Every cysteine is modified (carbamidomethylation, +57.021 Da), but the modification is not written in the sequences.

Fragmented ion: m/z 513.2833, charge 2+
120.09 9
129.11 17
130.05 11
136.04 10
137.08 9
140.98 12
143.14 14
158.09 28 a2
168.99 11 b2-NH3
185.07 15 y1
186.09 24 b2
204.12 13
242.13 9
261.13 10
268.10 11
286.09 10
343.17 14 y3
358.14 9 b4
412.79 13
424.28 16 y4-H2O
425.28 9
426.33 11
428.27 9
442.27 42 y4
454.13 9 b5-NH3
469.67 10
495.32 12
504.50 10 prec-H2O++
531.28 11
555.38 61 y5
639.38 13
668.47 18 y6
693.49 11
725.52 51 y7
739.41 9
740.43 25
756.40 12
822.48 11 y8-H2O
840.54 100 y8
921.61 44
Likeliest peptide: NADGLIVASR(+10)
Certainty: 0.99
Chemical formula: C36[13C]6H74N10[15N]4O15; Intensity explained: 56%; Protein match: tRNA (adenine(58)-N(1))-methyltransferase non-catalytic subunit TRM6 (TRMT6, Q9UJA5); Precursor neutral mass: 1024.552 Da

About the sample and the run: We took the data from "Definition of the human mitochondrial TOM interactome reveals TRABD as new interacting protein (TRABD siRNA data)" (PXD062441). Species: Homo sapiens. Sample conditions: strain: HEK293 Flp-In T-REx; material: whole cell lysate; medium: SILAC DMEM high glucose with 10% dialyzed FBS; time: 72 h after siRNA transfection; silac mix: TRABD siRNA versus non-targeting siRNA. The peptides come from proteins digested with trypsin. Instrument: Orbitrap Ascend; fragmentation: HCD. Fragment masses are of low resolution, good to about 0.5 m/z.